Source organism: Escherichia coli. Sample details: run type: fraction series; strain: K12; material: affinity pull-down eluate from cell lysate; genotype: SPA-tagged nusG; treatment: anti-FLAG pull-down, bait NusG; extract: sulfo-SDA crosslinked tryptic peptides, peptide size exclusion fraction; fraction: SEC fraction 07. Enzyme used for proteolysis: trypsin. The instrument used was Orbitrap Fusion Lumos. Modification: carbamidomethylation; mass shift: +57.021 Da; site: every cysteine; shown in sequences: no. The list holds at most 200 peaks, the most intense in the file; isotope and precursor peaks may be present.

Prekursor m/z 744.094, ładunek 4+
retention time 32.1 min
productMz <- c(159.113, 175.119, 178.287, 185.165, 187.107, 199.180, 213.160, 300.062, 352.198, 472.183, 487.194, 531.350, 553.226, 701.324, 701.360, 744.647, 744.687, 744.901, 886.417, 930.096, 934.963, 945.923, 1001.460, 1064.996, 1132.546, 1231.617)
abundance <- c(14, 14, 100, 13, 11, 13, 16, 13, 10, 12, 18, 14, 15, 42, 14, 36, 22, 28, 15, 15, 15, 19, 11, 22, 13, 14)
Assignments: 531.350 y5, 1132.546 y11, 1231.617 y12, 934.963 y18++, 352.198 b3, 701.324 b6, 553.226 b9++, 487.194 internal HSFD
Matches: {"TIHSFDPCM[Oxidation]ACAVHVVDADGNEVVSVK": "toss-up"}